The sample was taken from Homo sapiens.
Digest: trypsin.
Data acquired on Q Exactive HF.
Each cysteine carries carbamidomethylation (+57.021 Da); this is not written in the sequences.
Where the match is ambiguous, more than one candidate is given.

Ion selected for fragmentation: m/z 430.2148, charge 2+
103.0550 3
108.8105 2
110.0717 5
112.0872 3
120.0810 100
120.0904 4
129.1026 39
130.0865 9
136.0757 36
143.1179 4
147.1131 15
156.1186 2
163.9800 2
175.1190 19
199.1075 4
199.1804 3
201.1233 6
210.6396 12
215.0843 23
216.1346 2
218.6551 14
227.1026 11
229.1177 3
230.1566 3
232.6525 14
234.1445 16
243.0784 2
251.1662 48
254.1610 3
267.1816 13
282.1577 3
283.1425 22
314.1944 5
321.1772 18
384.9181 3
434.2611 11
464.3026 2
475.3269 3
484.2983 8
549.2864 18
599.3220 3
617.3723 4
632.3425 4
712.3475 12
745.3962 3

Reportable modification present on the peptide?
The answer is no.

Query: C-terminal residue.
It is lysine (K).

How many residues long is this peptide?
Residues: 7.

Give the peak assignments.
147.1131 [y(1) +K], 234.1445 [y(2) +S], 321.1772 [y(3) +S], 434.2611 [y(4) +L], 549.2864 [y(5) +D], 712.3475 [y(6) +Y], 129.1026 [y(1)-H2O], 130.0865 [y(1)-NH3], 216.1346 [y(2)-H2O], 283.1425 [a(2)], 201.1233 [internal-LS], 229.1177 [internal-DL], 120.0810 [Imm-F], 136.0757 [Imm-Y]

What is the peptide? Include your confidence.
  FYDLSSK (confident, 99%)

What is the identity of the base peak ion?
Assignment for m/z 120.0810: Imm-F, i.e. the immonium ion of phenylalanine.

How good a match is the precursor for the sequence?
The calculated m/z equals 430.2134; accordingly, the error equals +3.2 ppm.

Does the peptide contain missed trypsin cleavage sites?
Zero missed sites.

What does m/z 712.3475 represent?
Peak m/z 712.3475 -> y(6): the last 6 residues (YDLSSK), charge 1+.